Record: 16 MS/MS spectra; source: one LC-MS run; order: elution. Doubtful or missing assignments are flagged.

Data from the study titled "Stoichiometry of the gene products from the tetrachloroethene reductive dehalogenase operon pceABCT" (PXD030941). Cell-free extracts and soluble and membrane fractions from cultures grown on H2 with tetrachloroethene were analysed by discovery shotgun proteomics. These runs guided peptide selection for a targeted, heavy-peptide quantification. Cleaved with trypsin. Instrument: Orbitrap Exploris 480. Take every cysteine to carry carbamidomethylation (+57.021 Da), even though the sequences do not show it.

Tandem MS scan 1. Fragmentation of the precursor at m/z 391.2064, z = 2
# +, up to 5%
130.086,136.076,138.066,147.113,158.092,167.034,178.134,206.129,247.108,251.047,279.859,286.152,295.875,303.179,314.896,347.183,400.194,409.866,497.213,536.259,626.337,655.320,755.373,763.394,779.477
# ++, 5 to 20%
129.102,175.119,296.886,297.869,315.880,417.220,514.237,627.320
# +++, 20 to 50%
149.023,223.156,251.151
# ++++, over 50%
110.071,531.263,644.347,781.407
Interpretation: HLNNGAR (secure)
Ion assignments:
mz,ion
110.071,imm H
158.092,y1-NH3
175.119,y1
223.156,a2
251.151,b2
286.152,y3-NH3
303.179,y3
347.183,b3-H2O
400.194,y4-NH3
417.220,y4
514.237,y5-NH3
531.263,y5
536.259,b5
627.320,y6-NH3
644.347,y6
781.407,prec

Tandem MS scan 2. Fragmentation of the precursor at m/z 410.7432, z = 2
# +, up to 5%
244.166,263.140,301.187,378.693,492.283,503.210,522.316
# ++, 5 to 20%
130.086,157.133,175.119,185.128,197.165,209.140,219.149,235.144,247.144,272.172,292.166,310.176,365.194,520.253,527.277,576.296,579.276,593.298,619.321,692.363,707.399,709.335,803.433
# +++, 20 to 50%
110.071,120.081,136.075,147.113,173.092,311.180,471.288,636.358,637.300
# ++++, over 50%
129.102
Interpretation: LANIHPR (favoured)
Ion assignments:
mz,ion
110.071,imm H
157.133,a2
175.119,y1
185.128,b2
272.172,y2
522.316,y4
636.358,y5
707.399,y6

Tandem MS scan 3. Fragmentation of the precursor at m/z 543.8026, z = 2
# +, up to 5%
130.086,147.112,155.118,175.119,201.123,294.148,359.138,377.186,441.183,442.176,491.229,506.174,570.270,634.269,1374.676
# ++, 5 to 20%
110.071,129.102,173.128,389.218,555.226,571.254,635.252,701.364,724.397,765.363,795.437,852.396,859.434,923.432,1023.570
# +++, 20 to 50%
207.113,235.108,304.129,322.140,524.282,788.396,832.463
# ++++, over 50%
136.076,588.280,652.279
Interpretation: no peptide assigned
Part of the spectrum fits: YASLPNM[Oxidation]M[Oxidation]K (2+, m/z 543.75): y1 147.112, b2 235.108, y2 294.148, b3 322.140, y3 441.183, y4 555.226, y5 652.279, y6 765.363, y7 852.396, y8 923.432

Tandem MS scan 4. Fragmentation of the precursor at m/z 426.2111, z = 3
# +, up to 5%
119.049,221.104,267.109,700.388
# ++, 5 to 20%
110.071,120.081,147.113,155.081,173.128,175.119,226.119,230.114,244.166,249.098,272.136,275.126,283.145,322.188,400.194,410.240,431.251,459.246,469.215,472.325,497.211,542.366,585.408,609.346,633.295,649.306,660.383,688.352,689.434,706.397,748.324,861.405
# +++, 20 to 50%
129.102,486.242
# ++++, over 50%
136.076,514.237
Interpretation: SQSLLDGHYEK (favoured)
Ion assignments:
mz,ion
110.071,imm H
129.102,y1-H2O
136.076,imm Y
147.113,y1
633.295,y5
748.324,y6
861.405,y7

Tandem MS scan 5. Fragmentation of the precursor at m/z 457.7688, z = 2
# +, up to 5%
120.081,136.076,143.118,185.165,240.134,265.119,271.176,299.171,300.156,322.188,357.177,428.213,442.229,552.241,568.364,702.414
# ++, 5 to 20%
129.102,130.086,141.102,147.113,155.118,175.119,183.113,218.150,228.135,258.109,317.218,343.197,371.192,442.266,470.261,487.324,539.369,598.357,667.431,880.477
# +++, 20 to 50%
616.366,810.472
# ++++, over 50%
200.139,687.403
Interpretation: NIAEGIVAK (secure)
Ion assignments:
mz,ion
129.102,y1-H2O
130.086,y1-NH3
147.113,y1
200.139,a2
218.150,y2
228.135,b2
258.109,int(AEG)
271.176,a3
299.171,b3
300.156,int(EGI)
317.218,y3
371.192,int(IAEG)
428.213,b4
487.324,y5
598.357,y6-H2O
616.366,y6
687.403,y7

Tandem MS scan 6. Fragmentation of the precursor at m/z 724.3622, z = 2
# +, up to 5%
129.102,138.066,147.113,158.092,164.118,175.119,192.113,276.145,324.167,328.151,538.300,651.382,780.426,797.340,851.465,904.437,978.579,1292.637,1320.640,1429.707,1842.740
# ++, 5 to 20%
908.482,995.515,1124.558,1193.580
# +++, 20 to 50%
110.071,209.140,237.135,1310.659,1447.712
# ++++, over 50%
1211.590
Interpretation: HVSESGAELYSIR (secure)
Ion assignments:
mz,ion
110.071,imm H
158.092,y1-NH3
175.119,y1
209.140,a2
237.135,b2
324.167,b3
538.300,y4
651.382,y5
780.426,y6
797.340,b8
851.465,y7
908.482,y8
995.515,y9
1124.558,y10
1193.580,y11-H2O
1211.590,y11
1292.637,y12-H2O
1310.659,y12
1447.712,prec

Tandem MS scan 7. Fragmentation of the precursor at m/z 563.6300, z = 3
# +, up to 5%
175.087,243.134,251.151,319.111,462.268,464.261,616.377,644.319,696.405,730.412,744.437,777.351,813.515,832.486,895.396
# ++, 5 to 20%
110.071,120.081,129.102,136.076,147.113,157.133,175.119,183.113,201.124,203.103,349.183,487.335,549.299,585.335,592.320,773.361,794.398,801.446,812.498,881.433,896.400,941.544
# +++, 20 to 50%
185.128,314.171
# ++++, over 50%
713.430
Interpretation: GRIEGMEATGTAQIVR (probable)
Ion assignments:
mz,ion
175.119,y1
644.319,b6
744.437,y7
773.361,b7

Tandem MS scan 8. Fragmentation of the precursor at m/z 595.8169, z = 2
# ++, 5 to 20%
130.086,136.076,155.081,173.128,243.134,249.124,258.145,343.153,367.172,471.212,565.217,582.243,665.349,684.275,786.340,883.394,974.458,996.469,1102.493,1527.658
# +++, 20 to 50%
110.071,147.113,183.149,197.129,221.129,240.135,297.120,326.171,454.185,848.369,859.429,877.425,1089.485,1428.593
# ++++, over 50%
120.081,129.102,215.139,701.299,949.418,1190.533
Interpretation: LSIDQTSELGK (uncertain)
Ion assignments:
mz,ion
129.102,y1-H2O
130.086,y1-NH3
147.113,y1
173.128,a2
258.145,y5-H2O(2+)
859.429,y8-H2O
877.425,y8

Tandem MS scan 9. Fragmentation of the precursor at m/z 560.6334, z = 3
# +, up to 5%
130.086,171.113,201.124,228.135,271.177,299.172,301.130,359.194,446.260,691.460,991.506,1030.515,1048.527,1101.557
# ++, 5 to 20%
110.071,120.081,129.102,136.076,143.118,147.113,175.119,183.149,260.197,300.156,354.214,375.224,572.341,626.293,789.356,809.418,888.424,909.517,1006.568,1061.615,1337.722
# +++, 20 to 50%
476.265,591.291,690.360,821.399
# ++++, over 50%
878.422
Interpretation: GEILTHLELDSLPDK (probable)
Ion assignments:
mz,ion
110.071,imm H
129.102,y1-H2O
130.086,y1-NH3
147.113,y1
300.156,b3
359.194,y3
1006.568,b9
Likely also present: AGLGMVDGMLR (2+, m/z 560.29): y1 175.119, b4 299.172, y4 476.265, y5 591.291, y6 690.360, y7 821.399, y8 878.422, y9 991.506, y10 1048.527

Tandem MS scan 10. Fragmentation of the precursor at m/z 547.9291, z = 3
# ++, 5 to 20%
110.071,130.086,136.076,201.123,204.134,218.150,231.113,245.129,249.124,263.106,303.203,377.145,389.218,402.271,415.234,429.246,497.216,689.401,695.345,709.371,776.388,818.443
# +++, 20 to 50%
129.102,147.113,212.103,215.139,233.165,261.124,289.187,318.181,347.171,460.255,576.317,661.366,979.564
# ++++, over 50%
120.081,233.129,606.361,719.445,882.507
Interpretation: FIFNDYFHEPQGK (probable)
Ion assignments:
mz,ion
110.071,imm H
120.081,imm F
129.102,y1-H2O
130.086,y1-NH3
136.076,imm Y
147.113,y1
204.134,y2
233.165,a2
377.145,int(FND)
429.246,y4
695.345,y6

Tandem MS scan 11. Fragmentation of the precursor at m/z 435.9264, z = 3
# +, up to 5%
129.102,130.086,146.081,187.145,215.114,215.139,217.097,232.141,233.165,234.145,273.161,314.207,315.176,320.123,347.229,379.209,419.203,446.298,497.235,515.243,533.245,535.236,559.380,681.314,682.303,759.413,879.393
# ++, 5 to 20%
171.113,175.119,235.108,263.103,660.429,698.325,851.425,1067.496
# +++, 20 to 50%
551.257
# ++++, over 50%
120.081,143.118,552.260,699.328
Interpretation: TTSTAAITLVLSK (probable)
Ion assignments:
mz,ion
129.102,y1-H2O
130.086,y1-NH3
215.139,y4-NH3(2+)
234.145,y2
347.229,y3
446.298,y4
515.243,b6-H2O
559.380,y5
660.429,y6

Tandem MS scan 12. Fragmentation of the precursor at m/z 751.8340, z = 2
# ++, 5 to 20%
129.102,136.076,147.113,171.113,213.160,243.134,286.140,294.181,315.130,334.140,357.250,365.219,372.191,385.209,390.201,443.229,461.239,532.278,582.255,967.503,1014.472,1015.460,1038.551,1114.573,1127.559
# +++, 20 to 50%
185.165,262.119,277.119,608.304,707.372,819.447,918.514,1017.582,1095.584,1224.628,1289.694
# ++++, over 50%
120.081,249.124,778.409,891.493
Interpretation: TPGTMGSWEFFDK (uncertain)
Ion assignments:
mz,ion
120.081,imm F
129.102,y1-H2O
147.113,y1
171.113,a2
1015.460,y8
Likely also present: FEEGFIAVNEAFK (2+, m/z 750.87): b2 277.119, y2 294.181, y3 365.219, y5 608.304, y6 707.372, y7 778.409, y8 891.493, y10 1095.584, y11 1224.628

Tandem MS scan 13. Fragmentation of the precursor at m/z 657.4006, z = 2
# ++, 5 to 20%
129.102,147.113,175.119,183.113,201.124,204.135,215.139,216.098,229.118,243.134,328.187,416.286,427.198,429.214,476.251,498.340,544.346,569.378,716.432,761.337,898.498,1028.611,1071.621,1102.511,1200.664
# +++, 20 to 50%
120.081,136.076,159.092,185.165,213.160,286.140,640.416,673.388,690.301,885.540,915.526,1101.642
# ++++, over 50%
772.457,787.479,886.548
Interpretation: VLSQVFAAPLIR (secure)
Ion assignments:
mz,ion
120.081,imm F
175.119,y1
185.165,a2
213.160,b2
498.340,y4
569.378,y5
640.416,y6
787.479,y7
886.548,y8
1101.642,y10

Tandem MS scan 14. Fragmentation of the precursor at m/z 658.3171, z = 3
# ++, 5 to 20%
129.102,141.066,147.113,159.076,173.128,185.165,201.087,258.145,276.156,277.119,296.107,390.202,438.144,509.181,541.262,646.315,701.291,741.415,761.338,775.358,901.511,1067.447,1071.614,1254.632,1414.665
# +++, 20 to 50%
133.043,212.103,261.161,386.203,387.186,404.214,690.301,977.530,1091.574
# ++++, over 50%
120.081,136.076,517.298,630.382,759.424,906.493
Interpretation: GTAESICYNAFELIQEK (secure)
Ion assignments:
mz,ion
120.081,imm F
129.102,y1-H2O
133.043,imm C(cam)
136.076,imm Y
141.066,b2-H2O
147.113,y1
159.076,b2
201.087,int(AE)
212.103,b3-H2O
258.145,y2-H2O
276.156,y2
277.119,int(FE)
386.203,y3-H2O
387.186,y3-NH3
390.202,int(FEL)
404.214,y3
438.144,int(CYN)
509.181,int(CYNA)
517.298,y4
541.262,b6-H2O
630.382,y5
701.291,b7-H2O
741.415,y6-H2O
759.424,y6
906.493,y7
977.530,y8
1067.447,b10
1091.574,y9
1254.632,y10
1414.665,y11

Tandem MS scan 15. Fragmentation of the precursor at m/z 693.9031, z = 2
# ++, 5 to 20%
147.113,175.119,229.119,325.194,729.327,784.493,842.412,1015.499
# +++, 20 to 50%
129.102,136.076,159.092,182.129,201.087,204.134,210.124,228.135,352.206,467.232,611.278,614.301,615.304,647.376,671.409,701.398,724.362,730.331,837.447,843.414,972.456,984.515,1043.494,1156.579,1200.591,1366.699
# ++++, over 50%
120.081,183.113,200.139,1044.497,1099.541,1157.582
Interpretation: VEFGGLLGSAPVIK (probable)
Ion assignments:
mz,ion
120.081,imm F
129.102,y1-H2O
147.113,y1
229.119,b2
671.409,y7
784.493,y8
Likely also present: WTDFLISYADR (2+, m/z 693.84): y1 175.119, y5 611.278, y6 724.362, y7 837.447, y8 984.515, y9 1099.541, y10 1200.591

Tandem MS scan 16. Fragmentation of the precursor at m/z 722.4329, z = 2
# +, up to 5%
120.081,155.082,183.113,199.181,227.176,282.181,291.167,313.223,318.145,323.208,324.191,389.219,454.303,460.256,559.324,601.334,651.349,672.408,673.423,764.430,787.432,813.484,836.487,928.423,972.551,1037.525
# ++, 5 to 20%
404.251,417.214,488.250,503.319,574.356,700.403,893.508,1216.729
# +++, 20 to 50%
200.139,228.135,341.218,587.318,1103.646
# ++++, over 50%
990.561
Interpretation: NLIIPGYVAVISGK (secure)
Ion assignments:
mz,ion
155.082,int(PG)
199.181,int(LI-CO)
200.139,a2
227.176,int(LI)
228.135,b2
291.167,y3
313.223,a3
318.145,int(PGY)
323.208,b3-H2O
324.191,b3-NH3
341.218,b3
404.251,y4
417.214,int(PGYV)
454.303,b4
488.250,int(PGYVA)
503.319,y5
574.356,y6
587.318,int(PGYVAV)
673.423,y7
836.487,y8
893.508,y9
972.551,y10-H2O
990.561,y10
1103.646,y11
1216.729,y12